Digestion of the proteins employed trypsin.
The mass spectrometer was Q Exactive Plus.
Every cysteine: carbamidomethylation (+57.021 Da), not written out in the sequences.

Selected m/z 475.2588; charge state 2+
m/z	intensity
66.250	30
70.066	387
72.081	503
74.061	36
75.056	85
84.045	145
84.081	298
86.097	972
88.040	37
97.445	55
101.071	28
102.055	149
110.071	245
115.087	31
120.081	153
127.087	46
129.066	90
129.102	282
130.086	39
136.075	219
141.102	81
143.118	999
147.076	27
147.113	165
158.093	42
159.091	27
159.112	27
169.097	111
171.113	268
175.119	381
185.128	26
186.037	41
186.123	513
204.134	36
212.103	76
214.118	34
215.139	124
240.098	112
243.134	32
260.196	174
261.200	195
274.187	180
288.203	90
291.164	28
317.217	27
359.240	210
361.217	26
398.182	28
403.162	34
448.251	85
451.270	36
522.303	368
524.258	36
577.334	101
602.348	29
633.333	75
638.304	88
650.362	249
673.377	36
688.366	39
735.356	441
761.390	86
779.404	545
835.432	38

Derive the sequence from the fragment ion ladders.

The 2+ precursor ion, m/z 475.2588, has neutral mass 948.503 Da.

Take water plus a proton (19.018) as the start and read the y series from the C-terminus:
y1 175.119: +156.101 = R
y2 288.203: +113.084 = L/I
y3 359.240: +71.037 = A
y4 522.303: +163.063 = Y
y5 650.362: +128.059 = Q
y6 779.404: +129.042 = E
Last y ion to whole peptide (MH+): 170.11 = possibly A + V, or G + L/I (order not shown)

These steps get as far as (170.11 Da)EQYALR, leaving the gaps open. Each L may be isoleucine.

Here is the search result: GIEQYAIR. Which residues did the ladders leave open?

Gap 170.11 -> GI (170.106)
The whole peptide comes to 948.503 Da, against 948.503 measured.

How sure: secure, 99%
Fragment matches:
a2 143.118
immonium L/I 86.097
y6 779.404
y1 175.119
y4 522.303
b2 171.113
y5 650.362
immonium Y 136.075
y3 359.240
immonium E 102.055
immonium E-H2O 84.045
int(IE-CO) 215.139
y2 288.203
y6-H2O 761.390
y5-NH3 633.333
y1-NH3 158.093
int(IE) 243.134
immonium Q 101.071
int(AI) 185.128